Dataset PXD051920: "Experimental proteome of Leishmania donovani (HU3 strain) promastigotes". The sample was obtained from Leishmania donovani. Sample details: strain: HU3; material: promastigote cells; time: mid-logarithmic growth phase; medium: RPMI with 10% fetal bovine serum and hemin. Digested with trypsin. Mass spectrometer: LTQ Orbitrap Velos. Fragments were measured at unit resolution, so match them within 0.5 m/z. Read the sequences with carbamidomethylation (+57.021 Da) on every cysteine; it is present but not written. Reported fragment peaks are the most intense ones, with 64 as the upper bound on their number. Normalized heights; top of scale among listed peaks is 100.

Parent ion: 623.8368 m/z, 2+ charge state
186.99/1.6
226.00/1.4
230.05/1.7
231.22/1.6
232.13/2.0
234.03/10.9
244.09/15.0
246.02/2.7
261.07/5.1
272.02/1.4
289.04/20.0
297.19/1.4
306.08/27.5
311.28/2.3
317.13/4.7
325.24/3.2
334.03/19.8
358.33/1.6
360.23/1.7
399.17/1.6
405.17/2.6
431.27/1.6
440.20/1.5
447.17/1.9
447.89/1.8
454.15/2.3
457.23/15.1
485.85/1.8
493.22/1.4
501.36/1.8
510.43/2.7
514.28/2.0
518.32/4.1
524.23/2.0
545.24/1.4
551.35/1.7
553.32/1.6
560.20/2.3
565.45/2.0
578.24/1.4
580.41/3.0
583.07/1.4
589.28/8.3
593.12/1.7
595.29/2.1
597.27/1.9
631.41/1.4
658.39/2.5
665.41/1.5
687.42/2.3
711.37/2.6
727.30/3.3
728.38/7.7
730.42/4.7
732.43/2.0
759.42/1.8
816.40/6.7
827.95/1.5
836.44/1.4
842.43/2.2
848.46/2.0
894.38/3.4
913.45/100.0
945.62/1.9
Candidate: WFPGGIALTER
Match probability: 99%
PTMs: none
Elemental formula: C59H87N15O15
Mass error: +6.8 ppm
Matched intensity: 56%
Backbone bonds with an ion: 5 of 10
Neutral mass: 1245.659 Da
Fragment ions:
913.45  y9
306.08  a2
334.03  b2
457.23  y9++
589.28  y5
816.40  y8
317.13  b2-NH3
518.32  y4
405.17  y3
711.37  b7-H2O
658.39  b6
842.43  b8